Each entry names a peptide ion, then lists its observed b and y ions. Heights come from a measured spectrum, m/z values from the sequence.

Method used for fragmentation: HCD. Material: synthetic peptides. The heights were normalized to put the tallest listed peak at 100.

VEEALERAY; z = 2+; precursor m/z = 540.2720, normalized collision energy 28
182.081 7 y_1
229.118 69 b_2
253.118 3 y_2
326.177 3 y_5(2+)
358.161 15 b_3
361.695 1 y_6(2+)
409.219 13 y_3
414.217 3 b_7(2+)
426.217 2 y_7(2+)
429.198 7 b_4
449.735 2 b_8(2+)
490.738 2 y_8(2+)
538.262 33 y_4
542.282 1 b_5
651.346 34 y_5
722.383 45 y_6
827.426 3 b_7
851.426 100 y_7
898.463 4 b_8
980.468 22 y_8

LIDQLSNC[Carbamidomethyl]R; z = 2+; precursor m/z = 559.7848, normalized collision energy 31
175.119 22 y_1
227.175 29 b_2
335.150 5 y_2
342.202 11 b_3
389.187 3 y_6(2+)
449.193 8 y_3
470.261 8 b_4
503.243 6 y_8(2+)
536.225 57 y_4
649.309 36 y_5
777.367 26 y_6
892.394 100 y_7
1005.478 6 y_8

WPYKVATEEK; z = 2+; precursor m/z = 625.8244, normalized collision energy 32
147.113 44 y_1
276.155 49 y_2
284.139 18 b_2
402.727 6 y_7(2+)
405.198 7 y_3
447.203 16 b_3
484.258 14 y_8(2+)
506.246 22 y_4
532.785 100 y_9(2+)
552.772 6 b_9(2+)
575.298 6 b_4
577.283 57 y_5
674.366 5 b_5
676.351 73 y_6
745.403 4 b_6
804.446 44 y_7
846.451 3 b_7
967.509 52 y_8
975.493 9 b_8
1064.562 51 y_9
1104.536 7 b_9

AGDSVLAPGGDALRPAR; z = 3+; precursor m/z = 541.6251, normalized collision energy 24
129.066 1 b_2
172.108 1 y_3(2+)
175.119 1 y_1
244.093 4 b_3
331.125 4 b_4
342.219 1 y_6(2+)
343.209 1 y_3
399.733 1 y_7(2+)
430.193 9 b_5
456.754 1 y_9(2+)
505.281 53 y_10(2+)
540.799 49 y_11(2+)
543.277 5 b_6
597.341 100 y_12(2+)
614.314 5 b_7
646.875 12 y_13(2+)
683.431 1 y_6
690.391 7 y_14(2+)
747.905 2 y_15(2+)
776.416 1 y_16(2+)

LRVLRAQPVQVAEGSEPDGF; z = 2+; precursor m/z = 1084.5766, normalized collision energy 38
166.086 8 y_1
223.108 5 y_2
270.192 13 b_2
338.135 8 y_3
435.187 73 y_4
482.345 5 b_4
581.364 28 b_10(2+)
630.899 11 b_11(2+)
638.446 5 b_5
666.417 12 b_12(2+)
709.483 5 b_6
730.938 50 b_13(2+)
759.449 11 b_14(2+)
802.965 15 b_15(2+)
837.542 9 b_7
867.487 40 b_16(2+)
916.013 10 b_17(2+)
973.526 100 b_18(2+)
1002.037 10 b_19(2+)
1161.721 7 b_10

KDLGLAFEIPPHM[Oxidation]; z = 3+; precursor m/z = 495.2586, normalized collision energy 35
166.053 23 y_1
244.129 6 b_2
249.112 28 y_4(2+)
299.682 1 b_6(2+)
303.112 24 y_2
305.655 3 y_5(2+)
357.213 4 b_3
373.216 1 b_7(2+)
400.165 19 y_3
414.235 3 b_4
437.737 1 b_8(2+)
497.218 100 y_4
527.319 13 b_5
598.356 32 b_6
610.302 9 y_5
739.344 2 y_6
745.424 14 b_7
874.467 23 b_8
886.413 1 y_7
987.551 1 b_9